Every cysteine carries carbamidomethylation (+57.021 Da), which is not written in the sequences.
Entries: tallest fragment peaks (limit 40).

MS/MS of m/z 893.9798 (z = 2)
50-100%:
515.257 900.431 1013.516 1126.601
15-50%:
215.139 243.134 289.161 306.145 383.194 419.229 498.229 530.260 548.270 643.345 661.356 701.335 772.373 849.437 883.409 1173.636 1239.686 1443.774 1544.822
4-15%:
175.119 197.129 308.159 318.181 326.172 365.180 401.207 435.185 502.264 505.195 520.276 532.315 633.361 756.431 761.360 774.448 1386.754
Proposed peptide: EITGFLLIQAWPENR [almost certain]
Mods: none; Calculated mass: 1785.9414 Da; Precursor error: +2.1 ppm; Source protein: Epidermal growth factor receptor (EGFR, P00533)
Fragment matches: 175.119 y1; 215.139 a2; 243.134 b2; 289.161 y2; 306.145 int TGF; 318.181 int GFL; 326.172 b3-H2O; 383.194 b4-H2O; 401.207 b4; 419.229 int ITGF; 498.229 y4-NH3; 515.257 y4; 520.276 a5; 530.260 b5-H2O; 548.270 b5; 633.361 a6; 643.345 b6-H2O; 661.356 b6; 701.335 y5; 756.431 b7-H2O; 772.373 y6; 883.409 y7-NH3; 900.431 y7; 1013.516 y8; 1126.601 y9; 1239.686 y10; 1386.754 y11; 1443.774 y12; 1544.822 y13

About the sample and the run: Material from Homo sapiens was analysed. The protease used was trypsin. The technique used to fragment the peptides was HCD.